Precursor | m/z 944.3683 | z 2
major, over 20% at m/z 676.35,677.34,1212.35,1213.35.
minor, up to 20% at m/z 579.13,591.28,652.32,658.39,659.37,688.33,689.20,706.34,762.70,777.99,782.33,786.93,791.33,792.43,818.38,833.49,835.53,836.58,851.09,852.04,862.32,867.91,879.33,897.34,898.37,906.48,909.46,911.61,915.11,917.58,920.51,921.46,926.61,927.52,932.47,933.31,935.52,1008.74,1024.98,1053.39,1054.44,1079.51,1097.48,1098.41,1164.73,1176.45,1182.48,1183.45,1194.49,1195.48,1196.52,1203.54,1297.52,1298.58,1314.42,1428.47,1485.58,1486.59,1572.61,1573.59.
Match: WESGMDEDFDPGSNSSK - very strong, 99%
Elemental formula: C78H110N20O33S
Intensity explained: 73%
Backbone bonds with an ion: 9 of 16
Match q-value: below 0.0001
Explained peaks:
y6: 579.13
y7-H2O: 658.39
y7: 676.35
y7 isotope: 677.34
b6-H2O: 688.33
y15++: 786.93
y8: 791.33
y8 isotope: 792.43
prec-H2O++: 935.52
y10: 1053.39
y10 isotope: 1054.44
b9-H2O: 1079.51
b9: 1097.48
b9 isotope: 1098.41
y11: 1182.48
y11 isotope: 1183.45
b10-H2O: 1194.49
b10: 1212.35
b10 isotope: 1213.35
y12: 1297.52
y12 isotope: 1298.58
y13: 1428.47
y14: 1485.58
y14 isotope: 1486.59
y15: 1572.61
y15 isotope: 1573.59

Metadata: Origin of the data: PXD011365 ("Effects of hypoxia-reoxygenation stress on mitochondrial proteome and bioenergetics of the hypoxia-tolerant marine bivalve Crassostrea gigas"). Organism of origin: Magallana gigas. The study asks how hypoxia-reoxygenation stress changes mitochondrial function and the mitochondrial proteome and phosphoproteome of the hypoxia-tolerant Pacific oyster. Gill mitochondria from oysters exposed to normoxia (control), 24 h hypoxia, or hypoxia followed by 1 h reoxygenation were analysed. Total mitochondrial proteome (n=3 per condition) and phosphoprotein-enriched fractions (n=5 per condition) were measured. Sample conditions: material: gill mitochondria; extract: phosphoprotein-enriched mitochondrial proteins. Digestion protease: trypsin. Fragment tolerance: 0.5 m/z.